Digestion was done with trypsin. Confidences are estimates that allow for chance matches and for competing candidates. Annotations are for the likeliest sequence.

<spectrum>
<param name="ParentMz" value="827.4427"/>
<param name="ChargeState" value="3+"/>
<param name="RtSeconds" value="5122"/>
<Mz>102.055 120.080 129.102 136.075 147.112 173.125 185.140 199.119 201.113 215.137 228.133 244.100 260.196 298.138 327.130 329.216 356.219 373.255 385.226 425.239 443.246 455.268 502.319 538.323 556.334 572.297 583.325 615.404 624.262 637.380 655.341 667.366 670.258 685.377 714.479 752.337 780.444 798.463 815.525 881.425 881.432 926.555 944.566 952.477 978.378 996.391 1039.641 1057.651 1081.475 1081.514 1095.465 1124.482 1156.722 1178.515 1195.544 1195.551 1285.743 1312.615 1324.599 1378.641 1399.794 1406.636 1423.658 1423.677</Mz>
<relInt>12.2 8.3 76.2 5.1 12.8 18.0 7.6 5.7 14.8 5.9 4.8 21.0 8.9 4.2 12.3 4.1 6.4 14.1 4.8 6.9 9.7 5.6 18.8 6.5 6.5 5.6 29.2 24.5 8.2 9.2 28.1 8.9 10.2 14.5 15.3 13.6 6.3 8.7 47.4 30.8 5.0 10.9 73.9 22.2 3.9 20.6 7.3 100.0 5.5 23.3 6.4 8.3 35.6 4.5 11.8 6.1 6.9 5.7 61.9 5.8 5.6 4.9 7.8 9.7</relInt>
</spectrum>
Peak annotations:
147.112	y1 +K
260.196	y2 +I
502.319	y4 +EL
615.404	y5 +L
714.479	y6 +V
815.525	y7 +T
944.566	y8 +E
1057.651	y9 +L
1156.722	y10 +V
1285.743	y11 +E
1399.794	y12 +N
329.216	b3 +SLK
655.341	b6 +PND
881.432	b8 +PE
952.477	b9 +A
1081.514	b10 +E
1195.551	b11 +N
1324.599	b12 +E
1423.677	b13 +V
129.102	y1-H2O
926.555	y8-H2O
1039.641	y9-H2O
1178.515	b11-NH3
1406.636	b13-NH3
173.125	a2
298.138	int PEA
327.130	int PND
356.219	int LEL
443.246	int VLET
624.262	int PNDPEA
102.055	imm E
Suggested sequence: SLKPNDPEAENEVLETVLELIK
Estimated probability: 99%
Mods: none
Molecular formula: C109H182N26O39
Calculated mass: 2479.3058 Da
Share of listed intensity explained: 67%
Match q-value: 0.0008
Cleavage: one end was not made by the enzyme
Order not fixed by the main ion series: S1-K3, P4-D6, P7-E8, E19-L20